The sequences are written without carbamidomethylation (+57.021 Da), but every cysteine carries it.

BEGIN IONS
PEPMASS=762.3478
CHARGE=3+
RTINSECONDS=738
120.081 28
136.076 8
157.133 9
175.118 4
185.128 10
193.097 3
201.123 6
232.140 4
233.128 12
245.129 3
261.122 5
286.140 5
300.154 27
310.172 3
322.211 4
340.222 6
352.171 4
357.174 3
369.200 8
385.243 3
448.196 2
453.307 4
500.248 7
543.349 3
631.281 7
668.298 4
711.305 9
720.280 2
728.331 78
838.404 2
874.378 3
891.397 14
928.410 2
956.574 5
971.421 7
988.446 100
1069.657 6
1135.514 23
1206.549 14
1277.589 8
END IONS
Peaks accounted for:
175.118,y1
232.140,y2
369.200,y3
631.281,y5
728.331,y6
891.397,y7
988.446,y8
1135.514,y9
1206.549,y10
1277.589,y11
185.128,b2
300.154,b3
352.171,y3-NH3
711.305,y6-NH3
971.421,y8-NH3
157.133,a2
233.128,internal-PY-CO
245.129,internal-FP
261.122,internal-PY
286.140,internal-DLG
357.174,internal-ADLG
120.081,immonium F
136.076,immonium Y
Candidates, best first:
1. LADLGYGCGTAAFPYPMMHGR 99%
Elemental formula: C101H149N27O28S3
Monoisotopic mass: 2284.0228 Da
Precursor error: -0.5 ppm
Share of listed intensity explained: 86%
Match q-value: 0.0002
Precursor neutral mass: 2284.022 Da

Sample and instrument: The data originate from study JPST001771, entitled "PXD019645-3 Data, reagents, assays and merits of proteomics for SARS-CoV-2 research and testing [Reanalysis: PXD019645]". Sample details: material: cells. The proteins had been digested by trypsin. MS used: Orbitrap Fusion Lumos.